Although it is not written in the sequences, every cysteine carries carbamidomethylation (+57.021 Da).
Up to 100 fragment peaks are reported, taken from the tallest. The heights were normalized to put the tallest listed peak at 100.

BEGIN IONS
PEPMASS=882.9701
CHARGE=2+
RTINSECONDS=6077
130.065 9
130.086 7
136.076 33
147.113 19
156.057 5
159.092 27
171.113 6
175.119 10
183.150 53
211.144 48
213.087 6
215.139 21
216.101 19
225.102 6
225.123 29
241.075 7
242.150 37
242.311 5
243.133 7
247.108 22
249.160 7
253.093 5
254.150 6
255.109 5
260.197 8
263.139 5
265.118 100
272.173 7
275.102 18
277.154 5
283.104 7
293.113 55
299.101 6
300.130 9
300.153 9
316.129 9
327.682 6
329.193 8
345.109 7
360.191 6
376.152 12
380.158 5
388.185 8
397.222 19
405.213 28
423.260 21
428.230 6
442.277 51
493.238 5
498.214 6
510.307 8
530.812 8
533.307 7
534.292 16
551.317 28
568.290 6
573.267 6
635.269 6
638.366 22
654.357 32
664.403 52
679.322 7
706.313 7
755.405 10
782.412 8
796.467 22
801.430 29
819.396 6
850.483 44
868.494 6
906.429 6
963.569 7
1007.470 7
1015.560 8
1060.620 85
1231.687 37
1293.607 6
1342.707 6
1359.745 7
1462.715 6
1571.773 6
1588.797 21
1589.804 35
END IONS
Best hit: EYLQGNPLWLQYIK
ID confidence: confident
Other candidates: -
Modifications: none
Formula: C85H125N19O22
Error: +0.6 ppm
Explained intensity: 62%
Cleavages seen: 11 of 13
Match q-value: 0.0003
Organism: Cajanus cajan
Neutral mass: 1763.926 Da
Peak annotations: 147.113 y(1), 260.197 y(2), 423.260 y(3), 551.317 y(4), 664.403 y(5), 850.483 y(6), 963.569 y(7), 1060.620 y(8), 530.812 y(8)^2, 1231.687 y(10), 1359.745 y(11), 293.113 b(2), 130.086 y(1)-NH3, 533.307 y(4)-H2O, 534.292 y(4)-NH3, 1342.707 y(11)-NH3, 275.102 b(2)-H2O, 388.185 b(3)-H2O, 573.267 b(5)-H2O, 265.118 a(2), 183.150 internal-PL-CO, 211.144 internal-PL, 242.150 internal-LQ, 249.160 internal-YL-CO, 277.154 internal-YL, 300.130 internal-QGN, 397.222 internal-PLW, 405.213 internal-YLQ, 428.230 internal-WLQ, 510.307 internal-PLWL, 638.366 internal-PLWLQ, 801.430 internal-PLWLQY, 136.076 Y immonium, 159.092 W immonium

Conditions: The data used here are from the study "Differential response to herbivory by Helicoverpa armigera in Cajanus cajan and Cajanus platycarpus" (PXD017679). The sample was taken from Cajanus cajan. Leaf protein extraction, FASP digestion with trypsin, C18 stage-tip cleanup, LC-MS/MS on Q Exactive HF. Recorded for this sample: material: leaf. Digest: trypsin. Acquisition instrument: Q Exactive HF.